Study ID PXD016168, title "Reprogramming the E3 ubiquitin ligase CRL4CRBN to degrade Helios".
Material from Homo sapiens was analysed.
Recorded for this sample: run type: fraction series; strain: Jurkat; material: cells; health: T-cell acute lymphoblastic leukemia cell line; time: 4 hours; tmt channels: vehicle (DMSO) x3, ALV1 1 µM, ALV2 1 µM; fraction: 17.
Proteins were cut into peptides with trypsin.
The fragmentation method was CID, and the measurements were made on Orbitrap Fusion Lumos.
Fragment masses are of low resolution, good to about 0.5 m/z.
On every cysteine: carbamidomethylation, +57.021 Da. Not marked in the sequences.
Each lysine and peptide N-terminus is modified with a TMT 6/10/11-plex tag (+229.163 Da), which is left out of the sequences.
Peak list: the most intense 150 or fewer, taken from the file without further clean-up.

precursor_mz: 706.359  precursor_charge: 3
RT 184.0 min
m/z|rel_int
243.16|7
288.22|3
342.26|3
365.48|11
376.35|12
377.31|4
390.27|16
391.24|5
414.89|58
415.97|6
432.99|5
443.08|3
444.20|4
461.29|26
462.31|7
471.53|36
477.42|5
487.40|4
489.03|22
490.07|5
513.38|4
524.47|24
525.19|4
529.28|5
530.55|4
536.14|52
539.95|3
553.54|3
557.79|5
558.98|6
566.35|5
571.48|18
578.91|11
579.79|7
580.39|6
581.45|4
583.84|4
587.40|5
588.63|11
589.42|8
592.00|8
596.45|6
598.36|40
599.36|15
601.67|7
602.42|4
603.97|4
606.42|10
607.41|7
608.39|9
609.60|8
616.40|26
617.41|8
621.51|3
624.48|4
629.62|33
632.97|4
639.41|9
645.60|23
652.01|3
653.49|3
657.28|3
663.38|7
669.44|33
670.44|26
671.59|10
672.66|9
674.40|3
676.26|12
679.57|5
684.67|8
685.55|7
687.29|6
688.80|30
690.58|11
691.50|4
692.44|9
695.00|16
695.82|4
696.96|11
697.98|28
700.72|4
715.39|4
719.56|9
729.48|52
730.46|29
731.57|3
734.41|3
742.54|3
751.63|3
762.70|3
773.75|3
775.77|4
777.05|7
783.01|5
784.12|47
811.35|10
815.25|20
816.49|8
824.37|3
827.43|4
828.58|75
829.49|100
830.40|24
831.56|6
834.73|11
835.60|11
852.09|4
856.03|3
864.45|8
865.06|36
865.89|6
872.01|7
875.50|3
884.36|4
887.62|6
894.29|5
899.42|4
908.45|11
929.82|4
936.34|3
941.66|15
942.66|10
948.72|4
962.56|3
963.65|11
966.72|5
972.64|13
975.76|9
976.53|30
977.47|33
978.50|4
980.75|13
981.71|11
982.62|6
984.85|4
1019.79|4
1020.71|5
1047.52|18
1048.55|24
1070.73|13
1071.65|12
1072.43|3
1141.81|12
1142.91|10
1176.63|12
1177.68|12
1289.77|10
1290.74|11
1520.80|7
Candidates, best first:
  DAAEIVLEAFCAHASQR (prob. 99%)
Elemental formula: C88[13C]4H146N25[15N]O29S; Matched intensity: 49%; Backbone bonds with an ion: 13 of 16; Residues the ladder does not order: S15-R17
Labelled peaks: 390.27 is y(3) | 461.29 is y(4) | 598.36 is y(5) | 669.44 is y(6) | 829.49 is y(7) | 976.53 is y(8) | 489.03 is y(8)^2+ | 1047.52 is y(9) | 524.47 is y(9)^2+ | 1176.63 is y(10) | 1289.77 is y(11) | 645.60 is y(11)^2+ | 695.00 is y(12)^2+ | 592.00 is y(16)^3+ | 487.40 is b(3) | 616.40 is b(4) | 729.48 is b(5) | 365.48 is b(5)^2+ | 828.58 is b(6) | 414.89 is b(6)^2+ | 941.66 is b(7) | 471.53 is b(7)^2+ | 1070.73 is b(8) | 536.14 is b(8)^2+ | 1141.81 is b(9) | 571.48 is b(9)^2+ | 864.45 is b(14)^2+ | 391.24 is y(3) iso1 | 462.31 is y(4) iso1 | 599.36 is y(5) iso1 | 617.41 is b(4) iso1 | 730.46 is b(5) iso1 | 830.40 is y(7) iso1 | 942.66 is b(7) iso1 | 1142.91 is b(9) iso1